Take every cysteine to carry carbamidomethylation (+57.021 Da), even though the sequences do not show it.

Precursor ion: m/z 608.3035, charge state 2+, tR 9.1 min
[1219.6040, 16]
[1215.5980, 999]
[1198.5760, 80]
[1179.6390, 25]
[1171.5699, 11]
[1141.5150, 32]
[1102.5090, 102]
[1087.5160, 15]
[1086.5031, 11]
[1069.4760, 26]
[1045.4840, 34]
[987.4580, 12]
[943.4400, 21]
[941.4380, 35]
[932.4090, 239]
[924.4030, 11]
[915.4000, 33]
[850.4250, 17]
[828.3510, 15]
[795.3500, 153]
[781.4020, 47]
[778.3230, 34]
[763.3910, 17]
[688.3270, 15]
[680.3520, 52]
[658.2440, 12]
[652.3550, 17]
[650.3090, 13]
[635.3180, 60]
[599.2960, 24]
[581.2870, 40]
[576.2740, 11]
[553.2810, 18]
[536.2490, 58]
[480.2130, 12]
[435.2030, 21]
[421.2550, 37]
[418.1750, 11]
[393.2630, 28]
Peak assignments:
- 1215.5980: precursor+
- 932.4090: y7+
- 795.3500: y6+
- 1102.5090: y9+
- 635.3180: y5+
- 536.2490: y4+
- 680.3520: b6+
- 781.4020: b7+
- 581.2870: b5+
- 421.2550: b4+
- 941.4380: b8+
- 1045.4840: y8+
- 778.3230: y6-NH3+
- 393.2630: a4+
- 1069.4760: b9+
- 599.2960: precursor-H2O++
- 435.2030: y3+
- 763.3910: b7-H2O+
- 652.3550: a6+
- 418.1750: y3-NH3+
Suggested sequence: LGIHCVTCQK (near certain, 99%)
Chemical formula: C50H86N16O15S2
Calculated monoisotopic mass: 1214.5900 Da
Precursor error: +2.0 ppm
Cleavages seen: 9 of 9
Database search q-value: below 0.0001
Protein: Serine/threonine-protein kinase BRSK2 (Brsk2, Q69Z98)
Neutral mass: 1214.592 Da

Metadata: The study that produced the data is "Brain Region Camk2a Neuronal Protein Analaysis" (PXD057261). Species: Mus musculus. Brain tissue sonicated in urea/SDS lysis buffer, lipid and nucleic acid removal, pre-clearing, enrichment of azide-labelled proteins on DBCO agarose beads, digestion, desalting; nanoElute C18 25 cm, 32 min gradient, timsTOF Pro DDA-PASEF. The sample: extract: BONCAT-labelled protein enrichment (DBCO beads). The sample was digested using trypsin. Instrument: timsTOF Pro.